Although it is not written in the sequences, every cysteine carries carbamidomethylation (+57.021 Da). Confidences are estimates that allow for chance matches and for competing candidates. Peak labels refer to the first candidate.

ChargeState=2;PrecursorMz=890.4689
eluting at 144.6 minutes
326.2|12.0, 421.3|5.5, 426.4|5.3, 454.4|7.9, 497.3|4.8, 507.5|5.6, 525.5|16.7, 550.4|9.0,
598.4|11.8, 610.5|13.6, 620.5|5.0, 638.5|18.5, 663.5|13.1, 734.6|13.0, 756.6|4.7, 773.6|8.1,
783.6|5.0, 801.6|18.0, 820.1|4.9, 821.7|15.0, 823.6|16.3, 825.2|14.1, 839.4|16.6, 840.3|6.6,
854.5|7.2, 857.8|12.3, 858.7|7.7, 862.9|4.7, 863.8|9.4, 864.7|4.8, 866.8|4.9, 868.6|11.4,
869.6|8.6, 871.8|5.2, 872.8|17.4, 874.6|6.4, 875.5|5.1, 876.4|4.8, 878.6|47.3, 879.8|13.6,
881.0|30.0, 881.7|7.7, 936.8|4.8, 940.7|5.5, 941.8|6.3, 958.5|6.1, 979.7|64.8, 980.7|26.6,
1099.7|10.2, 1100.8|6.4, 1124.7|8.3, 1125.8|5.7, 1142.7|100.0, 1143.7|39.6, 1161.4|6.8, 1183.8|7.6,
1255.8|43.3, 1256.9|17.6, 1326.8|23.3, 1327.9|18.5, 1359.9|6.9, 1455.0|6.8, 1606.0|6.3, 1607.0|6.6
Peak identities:
326.2 → b_3
421.3 → y_3
426.4 → a_5
454.4 → b_5
497.3 → a_6
507.5 → b_6-H2O
525.5 → b_6
550.4 → y_4
610.5 → a_7
620.5 → b_7-H2O
638.5 → b_7
663.5 → y_5
734.6 → y_6
773.6 → a_8
783.6 → b_8-H2O
801.6 → b_8
821.7 → y_7
874.6 → a_9
878.6 → y_8
879.8 → y_8 M+1
881.7 → p-H2O 2+
941.8 → b_10-H2O
979.7 → y_9
980.7 → y_9 M+1
1099.7 → b_12-H2O
1100.8 → b_12-H2O M+1
1124.7 → y_10-H2O
1142.7 → y_10
1143.7 → y_10 M+1
1255.8 → y_11
1256.9 → y_11 M+1
1326.8 → y_12
1327.9 → y_12 M+1
1359.9 → b_14
1455.0 → y_14
1606.0 → b_16
1607.0 → b_16 M+1
Match: PLDGAALYTGSALEFVR (very strong, 99%)
PTMs: none; Monoisotopic mass: 1778.9203 Da; Backbone bonds with an ion: 12 of 16; Observed mass: 1778.923 Da

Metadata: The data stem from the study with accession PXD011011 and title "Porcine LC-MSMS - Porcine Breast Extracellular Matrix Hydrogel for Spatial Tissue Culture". Sample source (organism): Sus scrofa domesticus. Sample details: material: decellularized breast fatty tissue extracellular matrix. For digestion, trypsin was used. Acquisition instrument: LTQ Orbitrap Elite. Low-resolution MS/MS; allow 0.5 m/z on fragment masses.